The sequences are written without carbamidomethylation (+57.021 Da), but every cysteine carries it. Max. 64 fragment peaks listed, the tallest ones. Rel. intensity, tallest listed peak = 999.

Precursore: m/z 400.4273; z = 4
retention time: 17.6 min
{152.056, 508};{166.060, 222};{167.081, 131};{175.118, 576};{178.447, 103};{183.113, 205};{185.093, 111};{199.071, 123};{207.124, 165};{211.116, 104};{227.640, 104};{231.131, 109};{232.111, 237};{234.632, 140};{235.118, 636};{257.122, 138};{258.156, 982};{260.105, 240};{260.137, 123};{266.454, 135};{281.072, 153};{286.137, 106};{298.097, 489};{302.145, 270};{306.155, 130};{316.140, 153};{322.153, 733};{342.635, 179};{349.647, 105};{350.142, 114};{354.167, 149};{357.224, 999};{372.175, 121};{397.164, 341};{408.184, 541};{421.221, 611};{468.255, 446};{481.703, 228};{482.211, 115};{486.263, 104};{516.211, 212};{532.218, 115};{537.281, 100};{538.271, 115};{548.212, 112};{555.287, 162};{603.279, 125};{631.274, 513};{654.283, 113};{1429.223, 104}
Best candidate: VCHPHPSM[+15.9949]SEVM[+15.9949]R (99%)
Matched intensity: 53%; Bond coverage: 8 of 12; Protein's organism: Cupriavidus metallidurans
Annotated peaks: 175.118 y1, 211.116 y3^2, 232.111 a2, 258.156 y2-CH4SO, 260.105 b2, 316.140 b5^2, 322.153 y2, 357.224 y3-CH4SO, 372.175 internal HPH, 397.164 b3, 408.184 b7^2, 421.221 y3, 481.703 b8^2, 486.263 y4-CH4SO, 516.211 b9-H2O^2, 603.279 a5, 631.274 b5

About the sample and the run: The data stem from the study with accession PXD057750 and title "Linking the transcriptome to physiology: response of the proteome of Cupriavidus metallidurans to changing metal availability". Species sampled: Cupriavidus metallidurans CH34. Sample conditions: medium: Tris-buffered mineral salt medium with sodium gluconate. enzyme=trypsin. Instrument: Orbitrap Exploris 480, HCD.